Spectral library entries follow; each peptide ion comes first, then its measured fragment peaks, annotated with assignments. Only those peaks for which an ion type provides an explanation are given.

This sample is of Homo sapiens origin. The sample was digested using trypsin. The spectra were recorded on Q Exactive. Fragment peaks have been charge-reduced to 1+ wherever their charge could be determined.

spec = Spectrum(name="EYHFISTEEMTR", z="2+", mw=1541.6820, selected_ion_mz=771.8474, peaks=[(120.082,143,"imm. F"),(136.077,258,"imm. Y"),(158.093,41,"y1-NH3"),(175.120,297,"y1"),(201.125,89,"internal-IS"),(257.141,270,"internal-HF-CO"),(265.121,82,"a2"),(285.137,206,"internal-HF"),(301.129,56,"internal-YH"),(407.210,86,"y3"),(412.164,347,"b3-H2O"),(430.175,566,"b3"),(549.251,83,"a4"),(559.231,61,"b4-H2O"),(577.245,86,"b4"),(665.297,47,"y5"),(766.348,89,"y6"),(853.377,674,"y7"),(948.447,58,"y8-H2O"),(966.464,840,"y8"),(1095.516,39,"y9-H2O"),(1113.533,999,"y9"),(1250.589,177,"y10")])
Confidence: 99%

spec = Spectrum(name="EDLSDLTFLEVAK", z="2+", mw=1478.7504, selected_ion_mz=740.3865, peaks=[(120.082,935,"imm. F"),(129.104,660,"y1-H2O"),(130.087,327,"y1-NH3"),(147.114,568,"y1"),(200.141,118,"y2-H2O"),(201.125,999,"y2-NH3"),(217.084,345,"a2"),(218.152,400,"y2"),(227.068,425,"b2-H2O"),(245.079,930,"b2"),(298.143,168,"internal-DLS-H2O"),(316.152,218,"internal-DLS"),(317.220,272,"y3"),(340.152,237,"b3-H2O"),(342.206,260,"internal-LEV"),(362.209,164,"internal-LTF"),(390.205,168,"internal-FLE"),(446.262,217,"y4"),(491.252,122,"internal-TFLE"),(559.348,189,"y5"),(706.419,274,"y6"),(807.470,496,"y7"),(920.545,181,"y8"),(1035.587,130,"y9"),(1122.607,144,"y10")])
Confidence: 90%

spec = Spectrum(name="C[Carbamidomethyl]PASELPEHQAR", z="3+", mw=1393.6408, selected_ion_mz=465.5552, peaks=[(133.044,238,"a1"),(141.067,63,"internal-AS-H2O"),(141.103,104,"internal-PA-CO"),(158.094,62,"y1-NH3"),(159.078,49,"internal-AS"),(169.098,74,"internal-PA"),(175.120,210,"y1"),(189.088,54,"internal-SE-CO"),(199.073,31,"internal-SE-H2O"),(199.109,45,"internal-PE-CO"),(217.084,125,"internal-SE"),(227.104,31,"internal-PE"),(246.158,49,"y2"),(266.126,44,"internal-HQ"),(270.111,141,"internal-ASE-H2O"),(288.121,53,"internal-ASE"),(301.132,301,"a3"),(329.131,87,"b3"),(364.164,31,"internal-PEH"),(374.218,136,"y3"),(385.174,57,"internal-PASE"),(398.152,28,"b4-H2O"),(425.733,32,"y7++"),(494.252,46,"y4-NH3"),(511.278,413,"y4"),(527.193,70,"b5-H2O"),(622.311,29,"y5-H2O"),(640.323,166,"y5"),(720.347,51,"y6-NH3"),(737.374,999,"y6"),(850.460,97,"y7"),(979.507,30,"y8"),(1066.533,61,"y9")])
Confidence: 99%

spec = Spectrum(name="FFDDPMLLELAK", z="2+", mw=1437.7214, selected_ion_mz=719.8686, peaks=[(120.082,999,"imm. F"),(129.103,71,"y1-H2O"),(130.088,29,"y1-NH3"),(147.114,63,"y1"),(200.141,20,"y2-H2O"),(201.107,21,"internal-PM-CO"),(201.126,31,"y2-NH3"),(215.142,18,"internal-LE-CO"),(218.152,41,"y2"),(227.177,28,"internal-LL"),(229.102,46,"internal-PM"),(235.110,15,"internal-FD-CO"),(243.135,28,"internal-LE"),(263.106,23,"internal-FD"),(267.151,342,"a2"),(295.148,37,"b2"),(328.115,33,"internal-DDP"),(331.236,35,"y3"),(342.187,97,"internal-PML"),(344.131,15,"internal-DPM"),(356.220,37,"internal-LLE"),(378.132,38,"internal-FDD"),(455.275,30,"internal-PMLL"),(459.157,39,"internal-DDPM"),(460.278,49,"y4"),(573.365,49,"y5"),(584.316,65,"internal-PMLLE"),(686.455,31,"y6"),(697.399,22,"internal-PMLLEL"),(817.496,18,"y7"),(914.544,145,"y8"),(1029.573,15,"y9"),(1144.612,45,"y10")])
Confidence: 99%